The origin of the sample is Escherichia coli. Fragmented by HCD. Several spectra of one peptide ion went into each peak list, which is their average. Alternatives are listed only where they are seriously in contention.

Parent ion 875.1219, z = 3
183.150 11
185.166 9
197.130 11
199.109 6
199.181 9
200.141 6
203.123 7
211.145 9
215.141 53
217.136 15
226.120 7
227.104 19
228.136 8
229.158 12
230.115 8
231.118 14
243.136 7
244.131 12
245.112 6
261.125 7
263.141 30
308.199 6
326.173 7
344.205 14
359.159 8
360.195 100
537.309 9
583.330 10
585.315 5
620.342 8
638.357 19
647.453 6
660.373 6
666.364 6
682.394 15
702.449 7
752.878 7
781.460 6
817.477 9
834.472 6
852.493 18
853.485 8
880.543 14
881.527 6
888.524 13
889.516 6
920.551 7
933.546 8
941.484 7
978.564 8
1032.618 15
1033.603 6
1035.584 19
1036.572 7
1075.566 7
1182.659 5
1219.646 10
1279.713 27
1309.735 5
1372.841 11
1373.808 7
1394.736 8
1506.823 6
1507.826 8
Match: MVLMPDASTAVIDPFFADSTLIIR
Conf.: good
Chemical formula: C119H191N27O35S2
Protein match: Glutamine synthetase (glnA, P0A9C5)
Residues whose order the peaks leave open: M1-V2, M4-V11, S19-R24
Labelled peaks: 203.123: a2+; 231.118: b2+; 344.205: b3+; 583.330: y10-NH3++; 702.449: y6+; 817.477: y7+; 888.524: y8+; 889.516: y8+ isotope; 1035.584: y9+; 1036.572: y9+ isotope; 1182.659: y10+; 1279.713: y11+; 1394.736: y12+; 1507.826: y13+